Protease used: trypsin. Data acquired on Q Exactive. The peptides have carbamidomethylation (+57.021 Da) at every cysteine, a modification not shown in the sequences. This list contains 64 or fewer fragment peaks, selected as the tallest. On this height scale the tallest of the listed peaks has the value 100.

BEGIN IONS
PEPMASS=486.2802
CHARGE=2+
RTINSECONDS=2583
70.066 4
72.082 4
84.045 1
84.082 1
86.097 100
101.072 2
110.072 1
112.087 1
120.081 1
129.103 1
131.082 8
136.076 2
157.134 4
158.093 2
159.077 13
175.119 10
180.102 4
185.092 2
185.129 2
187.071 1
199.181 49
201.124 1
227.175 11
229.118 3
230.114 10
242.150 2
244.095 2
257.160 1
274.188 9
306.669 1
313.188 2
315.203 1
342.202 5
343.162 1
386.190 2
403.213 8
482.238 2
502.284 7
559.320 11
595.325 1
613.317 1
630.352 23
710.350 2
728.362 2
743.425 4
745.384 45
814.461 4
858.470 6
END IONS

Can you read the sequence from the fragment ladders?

Taking the precursor at m/z 486.2802 with its charge of 2+, we get a neutral mass of 970.546 Da.

y series, reading in from the C-terminus, initial value water plus a proton (19.018):
y1 175.119: +156.101 = R
y2 274.188: +99.069 = V
y ion 559.320: +285.132 = tentatively E + R, or V + W, order unknown
y ion 630.352: +71.032 = A
y ion 745.384: +115.032 = D
y ion 858.470: +113.086 = L/I
Subtract the last y ion from the whole peptide (MH+): 113.08 = L/I

We read the b series from the N-terminus, starting from a proton (1.007):
b2 227.175: +226.168 = possibly L/I + L/I
b3 342.202: +115.027 = D

What the steps support is LLDA<gap 285.132>VR; they leave the rest open. Leu and Ile weigh the same, so both are written L.

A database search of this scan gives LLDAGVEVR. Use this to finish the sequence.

The gap of 285.132 is GVE, calculated 285.132.
Peptide mass: 970.545 Da (calculated).

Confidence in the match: 0.99
Fragment ions:
175.119  y1
274.188  y2
559.320  y5
630.352  y6
745.384  y7
858.470  y8
227.175  b2
342.202  b3
158.093  y1-NH3
257.160  y2-NH3
728.362  y7-NH3
199.181  a2
187.071  int. DA
201.124  int. LD-CO
229.118  int. LD
244.095  int. DAG
343.162  int. DAGV
72.082  immonium V
84.045  immonium E-H2O
86.097  immonium L/I
112.087  immonium R-NH3
Probable co-eluting peptide: SAALQVPMR (2+, m/z 486.77): b2 159.077, b3 230.114, y3 403.213, y4 502.284, y6 743.425, y7 814.461